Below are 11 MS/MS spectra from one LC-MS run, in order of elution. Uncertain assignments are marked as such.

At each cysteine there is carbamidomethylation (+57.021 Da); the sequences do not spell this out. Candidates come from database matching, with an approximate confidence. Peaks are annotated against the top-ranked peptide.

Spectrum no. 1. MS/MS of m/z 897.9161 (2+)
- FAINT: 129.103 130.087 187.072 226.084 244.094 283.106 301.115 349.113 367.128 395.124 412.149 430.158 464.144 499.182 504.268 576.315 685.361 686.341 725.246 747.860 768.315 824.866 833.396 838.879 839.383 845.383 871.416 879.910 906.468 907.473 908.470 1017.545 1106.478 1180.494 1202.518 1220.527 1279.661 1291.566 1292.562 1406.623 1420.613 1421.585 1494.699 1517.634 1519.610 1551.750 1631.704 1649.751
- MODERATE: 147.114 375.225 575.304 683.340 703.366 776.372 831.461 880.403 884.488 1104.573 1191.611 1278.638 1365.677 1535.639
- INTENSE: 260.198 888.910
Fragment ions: y6 = 703.366, y7 +K = 831.461, y8 +W = 1017.545, y9 +S = 1104.573, y10 +S = 1191.611, y11 +S = 1278.638, y12 +S = 1365.677, y12++ = 683.340, y13++ +E = 747.860, y14 +G = 1551.750, y14++ = 776.372, y15++ +N = 833.396, b2 +EN = 244.094, b3 +G = 301.115, b4 +E = 430.158, y6-H2O = 685.361, y6-NH3 = 686.341, b2-H2O = 226.084, b3-H2O = 283.106, b4-H2O = 412.149, b5-H2O = 499.182, p-H2O++ = 888.910, internal GE = 187.072
Putative peptide: ENGESSSSWKKQAEDI - confident
Cleavages seen: 10 of 15; Stretches of unproven order: K11-I16

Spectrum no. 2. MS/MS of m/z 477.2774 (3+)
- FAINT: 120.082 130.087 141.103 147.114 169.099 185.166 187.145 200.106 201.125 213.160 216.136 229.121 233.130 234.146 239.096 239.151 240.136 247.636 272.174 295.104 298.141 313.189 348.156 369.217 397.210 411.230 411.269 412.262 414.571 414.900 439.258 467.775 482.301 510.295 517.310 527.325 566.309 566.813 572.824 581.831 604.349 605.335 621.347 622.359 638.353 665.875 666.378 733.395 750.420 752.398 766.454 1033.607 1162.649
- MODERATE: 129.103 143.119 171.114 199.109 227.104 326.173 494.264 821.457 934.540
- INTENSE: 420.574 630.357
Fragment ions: y1 +K = 147.114, y2 +S = 234.146, y3++ +Y = 199.109, y4 +P = 494.264, y4++ = 247.636, y5 +K = 622.359, y6 +Q = 750.420, y7 +A = 821.457, y7++ = 411.230, y8 +L = 934.540, y8++ = 467.775, y10 +EV = 1162.649, y10++ = 581.831, y11++ +P = 630.357, y11+++ = 420.574, y12++ +A = 665.875, b2 +VA = 171.114, b4 +PE = 397.210, b10 = 1033.607, b10++ = 517.310, y1-H2O = 129.103, y1-NH3 = 130.087, y2-H2O = 216.136, y5-H2O = 604.349, y5-NH3 = 605.335, y6-NH3 = 733.395, y10-H2O++ = 572.824, y11-H2O++ = 621.347, a2 = 143.119, a4 = 369.217, internal AP-CO = 141.103, internal AP = 169.099, internal VL-CO = 185.166, internal EV-CO = 201.125, internal VL = 213.160, internal PE = 227.104, internal EV = 229.121, internal APE = 298.141, internal LAQ = 313.189, internal PEV = 326.173, internal PYS = 348.156, internal PEVL = 439.258, internal PEVLA = 510.295, internal PEVLAQ = 638.353, y12++ isotope = 666.378
Putative peptide: VAPEVLAQKPYSK - confident
Cleavages seen: 12 of 12; Stretches of unproven order: none

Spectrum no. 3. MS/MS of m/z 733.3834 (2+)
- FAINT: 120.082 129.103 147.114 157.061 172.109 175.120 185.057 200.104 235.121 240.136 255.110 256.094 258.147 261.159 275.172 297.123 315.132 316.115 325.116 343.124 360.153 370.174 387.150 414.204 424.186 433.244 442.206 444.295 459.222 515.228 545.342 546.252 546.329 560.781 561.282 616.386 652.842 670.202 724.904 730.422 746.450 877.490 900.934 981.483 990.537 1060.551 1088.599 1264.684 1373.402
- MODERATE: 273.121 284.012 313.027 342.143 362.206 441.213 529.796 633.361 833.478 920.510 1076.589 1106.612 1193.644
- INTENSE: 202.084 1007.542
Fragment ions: y1 +K = 147.114, y2 +Q = 275.172, y3 +S = 362.206, y4 +A = 433.244, y5 +L = 546.329, y6 +S = 633.361, y7 +L = 746.450, y8 +S = 833.478, y9 +S = 920.510, y10 +S = 1007.542, y11 +V = 1106.612, y12 +S = 1193.644, y13 +A = 1264.684, b2 +SN = 202.084, b3 +A = 273.121, b4 +S = 360.153, b5 +V = 459.222, b6 +S = 546.252, y1-H2O = 129.103, y2-NH3 = 258.147, y11-H2O = 1088.599, b2-NH3 = 185.057, b3-H2O = 255.110, b3-NH3 = 256.094, b4-H2O = 342.143, b4-NH3 = 343.124, b5-H2O = 441.213
Putative peptide: SNASVSSSLSLASQK - confident
Cleavages seen: 13 of 14; Stretches of unproven order: S1-N2

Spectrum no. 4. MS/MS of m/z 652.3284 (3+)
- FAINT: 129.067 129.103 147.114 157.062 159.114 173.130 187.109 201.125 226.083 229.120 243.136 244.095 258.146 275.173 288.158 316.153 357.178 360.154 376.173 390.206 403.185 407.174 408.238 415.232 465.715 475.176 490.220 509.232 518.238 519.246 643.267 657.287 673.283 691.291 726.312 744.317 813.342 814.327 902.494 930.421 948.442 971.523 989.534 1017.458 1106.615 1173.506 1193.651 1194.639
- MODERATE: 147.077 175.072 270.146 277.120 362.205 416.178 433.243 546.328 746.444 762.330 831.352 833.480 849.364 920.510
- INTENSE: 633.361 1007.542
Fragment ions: y1 +K = 147.114, y2 +Q = 275.173, y3 +S = 362.205, y4 +A = 433.243, y5 +L = 546.328, y6 +S = 633.361, y7 +L = 746.444, y8 +S = 833.480, y9 +S = 920.510, y10 +S = 1007.542, y11 +V = 1106.615, y12 +S = 1193.651, b2 +SS = 175.072, b3 +L = 288.158, b4 +D = 403.185, b5 +S = 490.220, b7 +SN = 691.291, b8 +A = 762.330, b9 +S = 849.364, y1-H2O = 129.103, y2-NH3 = 258.146, y4-H2O = 415.232, y8-H2O++ = 408.238, y9-H2O = 902.494, y10-H2O = 989.534, b2-H2O = 157.062, b3-H2O = 270.146, b7-H2O = 673.283, b8-H2O = 744.317, b9-H2O = 831.352, b10-H2O = 930.421, b11-H2O = 1017.458, a2 = 147.077, internal SV-CO = 159.114, internal SL-CO = 173.130, internal SV = 187.109, internal SL = 201.125, internal LD = 229.120, internal SLD = 316.153, internal SSNA = 360.154
Putative peptide: SSLDSSNASVSSSLSLASQK - confident
Cleavages seen: 17 of 19; Stretches of unproven order: S6-N7

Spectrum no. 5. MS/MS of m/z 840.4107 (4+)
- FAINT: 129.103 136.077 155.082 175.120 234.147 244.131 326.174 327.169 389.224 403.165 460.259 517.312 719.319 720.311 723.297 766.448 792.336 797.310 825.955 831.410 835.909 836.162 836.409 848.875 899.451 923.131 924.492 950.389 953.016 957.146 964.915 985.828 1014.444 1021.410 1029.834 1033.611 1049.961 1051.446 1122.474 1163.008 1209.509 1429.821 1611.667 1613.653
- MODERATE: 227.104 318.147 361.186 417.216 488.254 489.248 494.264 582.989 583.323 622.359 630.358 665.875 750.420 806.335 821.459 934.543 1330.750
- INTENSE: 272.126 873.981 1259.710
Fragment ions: y2 +SK = 234.147, y4 +PY = 494.264, y5 +K = 622.359, y6 +Q = 750.420, y7 +A = 821.459, y8 +L = 934.543, y9 +V = 1033.611, y9++ = 517.312, y11 +PE = 1259.710, y11++ = 630.358, y12 +A = 1330.750, y12++ = 665.875, y13 +V = 1429.821, y16++ +PGY = 873.981, y16+++ = 582.989, y18++ +GT = 953.016, y1-H2O = 129.103, p-H2O++++ = 835.909, p-NH3++++ = 836.162, internal PG = 155.082, internal PE = 227.104, internal PGY = 318.147, internal PEV = 326.174, internal KPY = 389.224, internal PGYV = 417.216, internal PGYVA = 488.254, immonium Y = 136.077, y16+++ isotope = 583.323, p-NH3++++ isotope = 836.409
Putative peptide: SKMEQNGIM(ox)STACGTPGYVAPEVLAQKPYSK - possible or SKM(ox)EQNGIMSTACGTPGYVAPEVLAQKPYSK - possible
The fragments leave the site open.

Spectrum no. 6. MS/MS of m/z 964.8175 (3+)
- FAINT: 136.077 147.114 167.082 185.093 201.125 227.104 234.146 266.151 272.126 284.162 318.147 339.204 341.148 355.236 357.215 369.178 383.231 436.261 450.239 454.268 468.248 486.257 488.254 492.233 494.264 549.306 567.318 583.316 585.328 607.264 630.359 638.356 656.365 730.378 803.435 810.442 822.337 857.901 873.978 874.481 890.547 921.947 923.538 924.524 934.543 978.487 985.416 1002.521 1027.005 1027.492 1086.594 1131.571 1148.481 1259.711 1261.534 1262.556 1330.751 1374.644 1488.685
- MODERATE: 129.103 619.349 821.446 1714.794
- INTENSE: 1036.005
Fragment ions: y1 +K = 147.114, y2 +S = 234.146, y4 +PY = 494.264, y7 +AQK = 821.446, y8 +L = 934.543, y11 +PEV = 1259.711, y11++ = 630.359, y12 +A = 1330.751, y16++ = 873.978, y1-H2O = 129.103, a2 = 185.093, immonium Y = 136.077, y16++ isotope = 874.481
Putative peptide: DPGSVLSTACGTPGYVAPEVLAQKPYSK - probable
Cleavages seen: 8 of 27; Stretches of unproven order: D1-T12, P13-V16, P18-V20, A22-K24, P25-Y26

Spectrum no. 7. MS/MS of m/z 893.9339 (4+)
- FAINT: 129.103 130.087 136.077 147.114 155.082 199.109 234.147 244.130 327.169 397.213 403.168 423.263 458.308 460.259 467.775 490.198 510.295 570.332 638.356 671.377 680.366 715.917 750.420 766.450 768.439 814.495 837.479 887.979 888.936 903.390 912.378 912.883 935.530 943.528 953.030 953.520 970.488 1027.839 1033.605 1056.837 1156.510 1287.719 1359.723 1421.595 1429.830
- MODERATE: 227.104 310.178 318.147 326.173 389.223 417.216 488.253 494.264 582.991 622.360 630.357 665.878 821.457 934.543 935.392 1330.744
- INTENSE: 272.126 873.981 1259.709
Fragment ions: y1 +K = 147.114, y2 +S = 234.147, y3 +Y = 397.213, y3++ = 199.109, y4 +P = 494.264, y5 +K = 622.360, y6 +Q = 750.420, y7 +A = 821.457, y8 +L = 934.543, y8++ = 467.775, y9 +V = 1033.605, y11 +PE = 1259.709, y11++ = 630.357, y12 +A = 1330.744, y12++ = 665.878, y16++ = 873.981, y16+++ = 582.991, y1-H2O = 129.103, y1-NH3 = 130.087, internal PG = 155.082, internal PE = 227.104, internal GDV = 272.126, internal PGY = 318.147, internal PEV = 326.173, internal KPY = 389.223, internal PGYV = 417.216, internal LSKM = 460.259, internal PGYVA = 488.253, internal PEVLA = 510.295, internal PEVLAQ = 638.356, immonium Y = 136.077
Putative peptide: GLSKMEGKGDVM(ox)STACGTPGYVAPEVLAQKPYSK - possible or GLSKM(ox)EGKGDVMSTACGTPGYVAPEVLAQKPYSK - possible
The fragments leave the site open.

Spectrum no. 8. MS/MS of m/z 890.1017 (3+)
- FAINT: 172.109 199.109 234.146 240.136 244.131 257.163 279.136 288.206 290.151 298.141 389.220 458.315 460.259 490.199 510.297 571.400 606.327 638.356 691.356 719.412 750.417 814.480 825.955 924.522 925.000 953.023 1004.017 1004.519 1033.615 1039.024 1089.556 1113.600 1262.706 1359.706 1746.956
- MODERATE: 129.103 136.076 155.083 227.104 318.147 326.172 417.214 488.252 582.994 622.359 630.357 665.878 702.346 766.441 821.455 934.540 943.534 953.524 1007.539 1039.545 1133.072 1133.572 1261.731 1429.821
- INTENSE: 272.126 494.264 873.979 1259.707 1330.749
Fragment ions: y2 +SK = 234.146, y3++ +Y = 199.109, y4 +P = 494.264, y5 +K = 622.359, y6 +Q = 750.417, y7 +A = 821.455, y8 +L = 934.540, y9 +V = 1033.615, y11 +PE = 1259.707, y11++ = 630.357, y12 +A = 1330.749, y12++ = 665.878, y13 +V = 1429.821, y16 +PGY = 1746.956, y16++ = 873.979, y18++ +GT = 953.023, y1-H2O = 129.103, internal PG = 155.083, internal PE = 227.104, internal QK = 257.163, internal APE = 298.141, internal PGY = 318.147, internal PEV = 326.172, internal KPY = 389.220, internal PGYV = 417.214, internal PGYVA = 488.252, internal PEVLA = 510.297, internal PEVLAQ = 638.356, immonium Y = 136.076, y18++ isotope = 953.524
Putative peptide: (carb)-GIMSTACGTPGYVAPEVLAQKPYSK - probable
Cleavages seen: 13 of 24; Stretches of unproven order: G1-C7, G8-T9, P10-Y12, P15-E16, S24-K25

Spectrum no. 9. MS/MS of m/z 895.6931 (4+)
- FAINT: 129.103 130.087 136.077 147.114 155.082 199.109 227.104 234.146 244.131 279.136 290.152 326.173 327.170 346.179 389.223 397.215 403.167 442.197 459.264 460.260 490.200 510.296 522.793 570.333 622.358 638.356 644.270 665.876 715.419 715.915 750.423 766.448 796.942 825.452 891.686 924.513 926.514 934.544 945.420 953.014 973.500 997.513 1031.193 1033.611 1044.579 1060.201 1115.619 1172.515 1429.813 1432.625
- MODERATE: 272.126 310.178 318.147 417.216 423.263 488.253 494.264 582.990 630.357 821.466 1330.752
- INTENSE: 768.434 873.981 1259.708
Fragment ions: y1 +K = 147.114, y2 +S = 234.146, y3 +Y = 397.215, y3++ = 199.109, y4 +P = 494.264, y5 +K = 622.358, y6 +Q = 750.423, y7 +A = 821.466, y8 +L = 934.544, y9 +V = 1033.611, y11 +PE = 1259.708, y11++ = 630.357, y12 +A = 1330.752, y12++ = 665.876, y13 +V = 1429.813, y13++ = 715.419, y14++ +Y = 796.942, y15++ +G = 825.452, y16++ +P = 873.981, y16+++ = 582.990, y17++ +T = 924.513, y18++ +G = 953.014, y1-H2O = 129.103, y1-NH3 = 130.087, y8-NH3++ = 459.264, b8-NH3++ = 442.197, internal PG = 155.082, internal PE = 227.104, internal GSV = 244.131, internal PGY = 318.147, internal PEV = 326.173, internal KPY = 389.223, internal PGYV = 417.216, internal LSKM = 460.260, internal PGYVA = 488.253, internal PEVLA = 510.296, internal PEVLAQ = 638.356, immonium Y = 136.077, y13++ isotope = 715.915
Putative peptide: (ac)-GLSKMEDPGSVLSTACGTPGYVAPEVLAQKPYSK - probable
Cleavages seen: 17 of 33; Stretches of unproven order: G1-C16, P24-E25

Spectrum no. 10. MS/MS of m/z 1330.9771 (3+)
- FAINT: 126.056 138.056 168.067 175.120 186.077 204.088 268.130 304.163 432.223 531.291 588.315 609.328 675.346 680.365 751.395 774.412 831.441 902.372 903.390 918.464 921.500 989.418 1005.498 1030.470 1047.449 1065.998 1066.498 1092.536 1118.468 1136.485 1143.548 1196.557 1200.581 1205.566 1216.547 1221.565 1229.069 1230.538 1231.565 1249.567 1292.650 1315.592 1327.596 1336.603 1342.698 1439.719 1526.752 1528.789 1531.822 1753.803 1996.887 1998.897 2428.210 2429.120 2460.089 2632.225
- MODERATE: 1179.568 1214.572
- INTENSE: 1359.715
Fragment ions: y1 +R = 175.120, y2 +E = 304.163, y4 +GA = 432.223, y5 +V = 531.291, y6 +G = 588.315, y7 +S = 675.346, y8 +V = 774.412, y9 +G = 831.441, y10 +S = 918.464, y11 +S = 1005.498, y12 +S = 1092.536, y13 +S = 1179.568, y14 +I = 1292.650, y15 +F = 1439.719, y16 +S = 1526.752
Putative peptide: SNASVSSSLSLASQKDCLAPSTLCSFISSSSGVSGVGAER - probable
Cleavages seen: 15 of 39; Stretches of unproven order: S1-C24, G37-A38

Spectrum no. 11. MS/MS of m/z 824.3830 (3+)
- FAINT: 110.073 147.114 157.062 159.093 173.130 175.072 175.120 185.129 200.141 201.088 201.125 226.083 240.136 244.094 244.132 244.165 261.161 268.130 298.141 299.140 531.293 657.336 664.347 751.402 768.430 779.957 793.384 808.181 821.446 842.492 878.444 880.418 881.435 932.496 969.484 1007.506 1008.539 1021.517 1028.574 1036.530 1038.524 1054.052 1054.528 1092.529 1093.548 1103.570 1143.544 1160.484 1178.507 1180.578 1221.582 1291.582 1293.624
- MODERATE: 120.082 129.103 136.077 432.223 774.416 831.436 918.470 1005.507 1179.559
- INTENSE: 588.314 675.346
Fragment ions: y1 +R = 175.120, y4 +GAE = 432.223, y5 +V = 531.293, y6 +G = 588.314, y7 +S = 675.346, y8 +V = 774.416, y9 +G = 831.436, y10 +S = 918.470, y11 +S = 1005.507, y12 +S = 1092.529, y13 +S = 1179.559, y7-H2O = 657.336, internal SS-H2O = 157.062, internal IS-CO = 173.130, internal SS = 175.072, internal LA = 185.129, internal AE = 201.088, internal IS = 201.125, internal SGV = 244.132, internal FI = 261.161, immonium F = 120.082
Putative peptide: (ac)-CLAPSTLCSFISSSSGVSGVGAER - probable
Cleavages seen: 11 of 23; Stretches of unproven order: C1-I11, G21-E23

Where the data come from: Derived from Homo sapiens. Fragmentation was done with HCD.